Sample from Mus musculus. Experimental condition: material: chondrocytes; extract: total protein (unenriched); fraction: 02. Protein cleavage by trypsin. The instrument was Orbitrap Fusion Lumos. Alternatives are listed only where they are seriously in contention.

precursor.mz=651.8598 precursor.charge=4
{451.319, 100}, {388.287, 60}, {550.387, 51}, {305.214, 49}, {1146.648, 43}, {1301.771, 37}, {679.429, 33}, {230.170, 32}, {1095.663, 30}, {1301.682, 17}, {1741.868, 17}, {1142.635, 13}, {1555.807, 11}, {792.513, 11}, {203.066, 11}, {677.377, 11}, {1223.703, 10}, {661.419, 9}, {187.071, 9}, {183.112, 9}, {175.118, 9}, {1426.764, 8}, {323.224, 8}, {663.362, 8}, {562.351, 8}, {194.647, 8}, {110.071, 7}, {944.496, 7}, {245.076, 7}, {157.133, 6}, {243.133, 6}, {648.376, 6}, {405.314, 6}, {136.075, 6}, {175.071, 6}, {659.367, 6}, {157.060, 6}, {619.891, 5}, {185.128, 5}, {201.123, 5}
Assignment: SDEDK(tmtpro)DK(tmtpro)EGEALEVK(tmtpro), probability 0.99
PTMs: a TMTpro tag on K5, a TMTpro tag on K7 and a TMTpro tag on K15
Monoisotopic mass: 2603.4112 Da
Backbone bonds with an ion: 8 of 14
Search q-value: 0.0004
Neutral mass: 2603.410 Da
Stretches of unproven order: S1-D2, E3-K7, G9-E10
Assignments:
451.319 y1+ +K(tmtpro)
550.387 y2+ +V
679.429 y3+ +E
792.513 y4+ +L
203.066 b2+ +SD
1426.764 b7+
1555.807 b8+ +E
1741.868 b10+ +GE
661.419 y3-H2O+
175.071 a2+
659.367 internal EDK(tmtpro)-H2O
663.362 internal DK(tmtpro)D
677.377 internal EDK(tmtpro)
1095.663 internal DK(tmtpro)DK(tmtpro)
305.214 cleaved tag